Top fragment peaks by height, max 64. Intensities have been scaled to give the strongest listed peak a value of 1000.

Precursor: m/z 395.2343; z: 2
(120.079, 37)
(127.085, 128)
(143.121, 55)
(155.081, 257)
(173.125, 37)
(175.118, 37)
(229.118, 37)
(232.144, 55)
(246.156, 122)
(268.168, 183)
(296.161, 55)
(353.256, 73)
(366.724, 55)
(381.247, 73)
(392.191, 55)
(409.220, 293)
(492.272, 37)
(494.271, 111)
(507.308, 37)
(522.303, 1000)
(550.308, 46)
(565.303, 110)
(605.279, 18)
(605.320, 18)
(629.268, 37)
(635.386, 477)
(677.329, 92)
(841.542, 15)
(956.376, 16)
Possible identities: {"GPIISFR": 0.99}
Formula: C37H60N10O9
Monoisotopic mass: 788.4545 Da
Intensity explained: 75%
Bonds covered: 5 of 6
Protein match: isoamylase (LOC101501510, A0A1S2YE93)
Position in protein: 357-363
Organism: Cicer arietinum
Peak annotations:
(120.079, 37) immonium F
(127.085, 128) a(2)
(143.121, 55) none
(155.081, 257) b(2)
(173.125, 37) none
(175.118, 37) y(1)
(229.118, 37) none
(232.144, 55) none
(246.156, 122) none
(268.168, 183) b(3)
(296.161, 55) none
(353.256, 73) a(4)
(366.724, 55) y(6) 2+
(381.247, 73) b(4)
(392.191, 55) y(3)-NH3
(409.220, 293) y(3)
(492.272, 37) none
(494.271, 111) none
(507.308, 37) none
(522.303, 1000) y(4)
(550.308, 46) none
(565.303, 110) none
(605.279, 18) none
(605.320, 18) none
(629.268, 37) none
(635.386, 477) y(5)
(677.329, 92) none
(841.542, 15) none
(956.376, 16) none

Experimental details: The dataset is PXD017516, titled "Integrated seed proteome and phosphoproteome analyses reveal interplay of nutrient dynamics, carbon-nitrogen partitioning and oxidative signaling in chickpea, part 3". In terms of species, the sample is from Cicer arietinum. For digestion, trypsin was used. Recorded on TripleTOF 6600.